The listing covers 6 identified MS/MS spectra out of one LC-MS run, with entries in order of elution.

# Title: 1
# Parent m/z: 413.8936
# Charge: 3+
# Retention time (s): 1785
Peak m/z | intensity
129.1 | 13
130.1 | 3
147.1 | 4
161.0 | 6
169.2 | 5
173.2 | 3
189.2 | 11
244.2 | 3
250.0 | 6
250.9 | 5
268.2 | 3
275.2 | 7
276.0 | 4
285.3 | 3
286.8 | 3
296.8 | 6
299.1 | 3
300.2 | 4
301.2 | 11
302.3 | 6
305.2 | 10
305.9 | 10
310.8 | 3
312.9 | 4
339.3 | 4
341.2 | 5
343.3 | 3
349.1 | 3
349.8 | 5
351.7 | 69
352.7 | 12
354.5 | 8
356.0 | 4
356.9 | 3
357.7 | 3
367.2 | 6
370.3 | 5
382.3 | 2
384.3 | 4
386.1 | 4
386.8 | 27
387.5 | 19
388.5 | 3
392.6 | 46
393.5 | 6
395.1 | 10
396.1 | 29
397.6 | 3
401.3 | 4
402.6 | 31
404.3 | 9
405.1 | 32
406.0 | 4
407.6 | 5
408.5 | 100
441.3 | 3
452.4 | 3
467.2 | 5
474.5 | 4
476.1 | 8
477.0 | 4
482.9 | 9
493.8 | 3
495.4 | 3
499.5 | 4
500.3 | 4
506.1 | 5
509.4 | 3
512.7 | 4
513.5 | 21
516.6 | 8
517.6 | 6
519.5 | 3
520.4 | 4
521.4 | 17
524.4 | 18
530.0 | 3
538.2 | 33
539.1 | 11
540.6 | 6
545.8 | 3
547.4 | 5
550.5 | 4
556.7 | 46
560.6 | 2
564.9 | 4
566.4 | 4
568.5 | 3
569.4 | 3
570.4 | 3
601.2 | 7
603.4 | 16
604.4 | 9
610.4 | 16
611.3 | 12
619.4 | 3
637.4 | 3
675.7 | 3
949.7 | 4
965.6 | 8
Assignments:
mz,ion
147.1,y1 +K
275.2,y2 +K
603.4,y5 +SQL
351.7,y6²⁺ +V
482.9,y8²⁺ +M[Oxidation]D
556.7,y9²⁺ +F
538.2,b4
637.4,b5 +V
965.6,b8 +SQL
129.1,y1-H2O
405.1,b3-H2O
521.4,b4-NH3
395.1,a3
406.0,b3-H2O iso1
539.1,b4 iso1
Proposed sequence: KFM[Oxidation]DVSQLKK (99%)

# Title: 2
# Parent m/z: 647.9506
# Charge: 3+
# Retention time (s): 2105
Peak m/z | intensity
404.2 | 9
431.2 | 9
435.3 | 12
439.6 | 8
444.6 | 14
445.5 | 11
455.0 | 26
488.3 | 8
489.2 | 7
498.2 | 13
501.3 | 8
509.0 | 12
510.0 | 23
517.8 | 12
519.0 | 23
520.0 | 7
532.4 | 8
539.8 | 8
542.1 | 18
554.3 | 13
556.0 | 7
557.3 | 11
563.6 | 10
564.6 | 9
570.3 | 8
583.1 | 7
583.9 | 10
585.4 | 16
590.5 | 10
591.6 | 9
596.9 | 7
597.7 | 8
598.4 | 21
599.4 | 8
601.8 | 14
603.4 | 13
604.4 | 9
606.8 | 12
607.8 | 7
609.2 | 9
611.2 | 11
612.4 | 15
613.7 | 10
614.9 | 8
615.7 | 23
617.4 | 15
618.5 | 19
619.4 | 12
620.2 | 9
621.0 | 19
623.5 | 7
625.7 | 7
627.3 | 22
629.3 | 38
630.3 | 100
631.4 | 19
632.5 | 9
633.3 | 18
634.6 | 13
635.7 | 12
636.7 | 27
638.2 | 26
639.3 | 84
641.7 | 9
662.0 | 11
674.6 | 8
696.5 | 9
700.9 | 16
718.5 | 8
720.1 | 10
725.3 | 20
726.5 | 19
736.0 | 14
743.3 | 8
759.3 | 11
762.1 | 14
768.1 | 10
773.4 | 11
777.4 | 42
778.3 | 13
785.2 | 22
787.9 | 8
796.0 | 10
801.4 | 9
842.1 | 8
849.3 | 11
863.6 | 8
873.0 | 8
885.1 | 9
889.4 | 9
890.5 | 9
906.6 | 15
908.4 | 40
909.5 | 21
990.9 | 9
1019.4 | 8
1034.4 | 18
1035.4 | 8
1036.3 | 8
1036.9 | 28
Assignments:
mz,ion
404.2,y4
777.4,y7 +EED
908.4,y8 +M
455.0,y8²⁺
700.9,y12²⁺
542.1,b5
743.3,b7 +NS
1034.4,b9 +YQ
517.8,b9²⁺
842.1,b15²⁺
501.3,y5-H2O
630.3,y6-H2O
1019.4,y9-NH3
631.4,y6-H2O iso1
778.3,y7 iso1
909.5,y8 iso1
1035.4,b9 iso1
Proposed sequence: AVQNENSYQMEEDGSLK (90%)

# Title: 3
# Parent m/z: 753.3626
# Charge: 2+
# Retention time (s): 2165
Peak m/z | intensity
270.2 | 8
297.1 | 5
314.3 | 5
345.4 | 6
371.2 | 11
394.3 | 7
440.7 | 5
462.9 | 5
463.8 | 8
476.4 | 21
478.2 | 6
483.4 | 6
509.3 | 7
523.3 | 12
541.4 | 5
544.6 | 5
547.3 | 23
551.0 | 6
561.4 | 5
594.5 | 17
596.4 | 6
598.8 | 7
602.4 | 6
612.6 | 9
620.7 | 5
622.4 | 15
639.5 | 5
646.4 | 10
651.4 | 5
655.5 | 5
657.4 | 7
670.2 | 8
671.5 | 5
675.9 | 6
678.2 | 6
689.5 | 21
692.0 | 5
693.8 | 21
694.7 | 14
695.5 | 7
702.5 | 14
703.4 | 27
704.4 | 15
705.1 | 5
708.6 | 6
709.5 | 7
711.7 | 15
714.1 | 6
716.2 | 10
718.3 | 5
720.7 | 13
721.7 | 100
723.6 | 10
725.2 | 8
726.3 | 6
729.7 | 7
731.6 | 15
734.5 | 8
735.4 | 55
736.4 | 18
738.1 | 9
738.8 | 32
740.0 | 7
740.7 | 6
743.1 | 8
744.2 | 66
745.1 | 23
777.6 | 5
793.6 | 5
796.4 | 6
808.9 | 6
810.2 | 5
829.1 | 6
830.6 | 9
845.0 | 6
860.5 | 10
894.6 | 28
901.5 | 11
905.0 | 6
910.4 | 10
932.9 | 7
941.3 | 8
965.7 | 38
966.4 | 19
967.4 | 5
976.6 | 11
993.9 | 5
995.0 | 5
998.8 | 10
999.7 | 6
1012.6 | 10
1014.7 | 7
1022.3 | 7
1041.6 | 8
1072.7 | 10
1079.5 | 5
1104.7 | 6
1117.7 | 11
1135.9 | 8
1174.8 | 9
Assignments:
mz,ion
476.4,y5
547.3,y6 +A
646.4,y7 +V
793.6,y8 +M[Oxidation]
894.6,y9 +T
965.7,y10 +A
483.4,y10²⁺
371.2,b4
541.4,b6 +GL
612.6,b7 +A
860.5,b9 +TM[Oxidation]
1174.8,b13
314.3,y3-H2O
1117.7,y12-H2O
523.3,b6-H2O
594.5,b7-H2O
1012.6,b11-H2O
744.2,precursor-H2O²⁺
Proposed sequence: TPGDGLATM[Oxidation]VAGSQGK (99%)

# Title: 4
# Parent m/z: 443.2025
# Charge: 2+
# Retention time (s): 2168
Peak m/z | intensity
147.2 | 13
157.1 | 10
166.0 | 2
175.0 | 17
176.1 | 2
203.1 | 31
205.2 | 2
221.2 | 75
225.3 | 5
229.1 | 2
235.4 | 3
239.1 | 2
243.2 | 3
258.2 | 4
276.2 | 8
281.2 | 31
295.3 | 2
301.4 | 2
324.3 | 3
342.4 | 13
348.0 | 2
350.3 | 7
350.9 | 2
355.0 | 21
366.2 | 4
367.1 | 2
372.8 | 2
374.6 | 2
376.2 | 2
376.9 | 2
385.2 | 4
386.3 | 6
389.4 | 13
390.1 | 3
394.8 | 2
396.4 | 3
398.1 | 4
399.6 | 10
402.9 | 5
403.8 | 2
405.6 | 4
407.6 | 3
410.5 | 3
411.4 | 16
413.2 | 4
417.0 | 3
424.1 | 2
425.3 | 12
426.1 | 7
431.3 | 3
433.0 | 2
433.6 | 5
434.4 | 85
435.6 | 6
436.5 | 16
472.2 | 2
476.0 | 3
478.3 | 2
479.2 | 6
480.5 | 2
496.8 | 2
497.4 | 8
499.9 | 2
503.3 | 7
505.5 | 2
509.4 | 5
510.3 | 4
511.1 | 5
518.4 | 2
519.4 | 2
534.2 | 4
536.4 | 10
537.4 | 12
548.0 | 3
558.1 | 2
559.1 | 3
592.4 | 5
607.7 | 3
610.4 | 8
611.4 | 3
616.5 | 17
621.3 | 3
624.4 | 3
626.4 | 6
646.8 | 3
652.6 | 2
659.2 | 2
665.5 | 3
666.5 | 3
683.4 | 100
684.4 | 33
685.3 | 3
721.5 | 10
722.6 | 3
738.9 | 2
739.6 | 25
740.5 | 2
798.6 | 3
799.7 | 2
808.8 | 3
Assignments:
mz,ion
147.2,y1 +K
276.2,y2 +E
389.4,y3 +L
536.4,y4 +M[Oxidation]
683.4,y5 +F
342.4,y5²⁺
798.6,y6 +D
203.1,b2 +SD
350.3,b3 +F
497.4,b4 +M[Oxidation]
610.4,b5 +L
739.6,b6 +E
518.4,y4-H2O
479.2,b4-H2O
592.4,b5-H2O
721.5,b6-H2O
175.0,a2
434.4,precursor-H2O²⁺
611.4,b5 iso1
684.4,y5 iso1
722.6,b6-H2O iso1
740.5,b6 iso1
Proposed sequence: SDFM[Oxidation]LEK (98%)

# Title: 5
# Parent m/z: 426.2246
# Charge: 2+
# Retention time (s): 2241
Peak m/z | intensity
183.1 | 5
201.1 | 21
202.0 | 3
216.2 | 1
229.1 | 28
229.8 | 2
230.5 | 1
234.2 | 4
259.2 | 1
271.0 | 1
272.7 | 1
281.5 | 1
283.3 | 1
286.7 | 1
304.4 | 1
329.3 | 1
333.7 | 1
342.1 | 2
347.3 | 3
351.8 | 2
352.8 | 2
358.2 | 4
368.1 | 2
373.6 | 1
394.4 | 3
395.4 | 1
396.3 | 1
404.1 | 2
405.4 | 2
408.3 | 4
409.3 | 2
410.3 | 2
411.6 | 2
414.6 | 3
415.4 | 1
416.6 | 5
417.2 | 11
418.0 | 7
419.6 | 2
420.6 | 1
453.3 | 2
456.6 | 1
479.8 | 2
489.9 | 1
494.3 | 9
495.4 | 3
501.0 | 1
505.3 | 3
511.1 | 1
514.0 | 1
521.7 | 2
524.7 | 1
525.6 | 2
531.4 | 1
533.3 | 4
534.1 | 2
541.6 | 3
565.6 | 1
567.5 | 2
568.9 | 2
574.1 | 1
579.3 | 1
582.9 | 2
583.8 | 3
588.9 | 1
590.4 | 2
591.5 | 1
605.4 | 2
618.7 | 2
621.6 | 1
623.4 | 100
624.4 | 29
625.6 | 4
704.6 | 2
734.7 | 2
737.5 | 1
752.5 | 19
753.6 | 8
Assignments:
mz,ion
234.2,y2 +SK
347.3,y3 +L
494.3,y4 +F
623.4,y5 +E
752.5,y6 +E
229.1,b2 +VE
358.2,b3 +E
505.3,b4 +F
605.4,y5-H2O
201.1,a2
417.2,precursor-H2O²⁺
495.4,y4 iso1
624.4,y5 iso1
753.6,y6 iso1
Proposed sequence: VEEFLSK (98%)

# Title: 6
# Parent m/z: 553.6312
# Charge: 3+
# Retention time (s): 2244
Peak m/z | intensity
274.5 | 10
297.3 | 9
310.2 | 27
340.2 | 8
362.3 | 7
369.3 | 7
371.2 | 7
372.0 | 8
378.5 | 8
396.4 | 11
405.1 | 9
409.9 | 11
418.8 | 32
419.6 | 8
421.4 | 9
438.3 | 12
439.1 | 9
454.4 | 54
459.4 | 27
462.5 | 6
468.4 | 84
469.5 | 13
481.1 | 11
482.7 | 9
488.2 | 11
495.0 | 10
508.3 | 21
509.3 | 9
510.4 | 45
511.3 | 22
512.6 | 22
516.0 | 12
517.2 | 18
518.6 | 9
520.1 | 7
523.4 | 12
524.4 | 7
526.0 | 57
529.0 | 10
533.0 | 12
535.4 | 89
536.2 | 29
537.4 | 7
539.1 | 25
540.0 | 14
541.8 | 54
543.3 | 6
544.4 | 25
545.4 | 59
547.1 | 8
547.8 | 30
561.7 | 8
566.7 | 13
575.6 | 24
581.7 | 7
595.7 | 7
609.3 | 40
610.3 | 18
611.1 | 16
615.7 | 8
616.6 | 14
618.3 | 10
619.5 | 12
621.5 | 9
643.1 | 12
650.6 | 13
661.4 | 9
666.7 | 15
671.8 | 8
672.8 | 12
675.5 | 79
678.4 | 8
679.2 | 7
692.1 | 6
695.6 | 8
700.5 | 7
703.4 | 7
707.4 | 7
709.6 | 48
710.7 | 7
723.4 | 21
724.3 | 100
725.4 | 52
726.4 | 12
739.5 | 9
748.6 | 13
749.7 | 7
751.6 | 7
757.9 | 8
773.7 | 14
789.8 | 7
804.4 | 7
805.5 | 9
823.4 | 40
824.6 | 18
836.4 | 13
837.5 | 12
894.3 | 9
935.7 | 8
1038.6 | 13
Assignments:
mz,ion
310.2,y2 +YK
510.4,y4 +AE
609.3,y5 +V
724.3,y6 +D
823.4,y7 +V
709.6,y13²⁺
371.2,b3 +LKE
508.3,b4 +H
621.5,b5 +L
678.4,b6 +G
836.4,b8 +SA
418.8,b8²⁺
468.4,b9²⁺ +V
526.0,b10²⁺ +D
675.5,b13²⁺ +VAE
547.8,precursor-H2O³⁺
509.3,b4 iso1
610.3,y5 iso1
725.4,y6 iso1
824.6,y7 iso1
Proposed sequence: LKEHLGSAVDVAEYK (99%)

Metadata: The analysed material came from Homo sapiens. Enzyme: trypsin. MS/MS on LTQ Orbitrap Velos, fragmentation by CID. The fragment scans are low resolution (about ±0.5 m/z).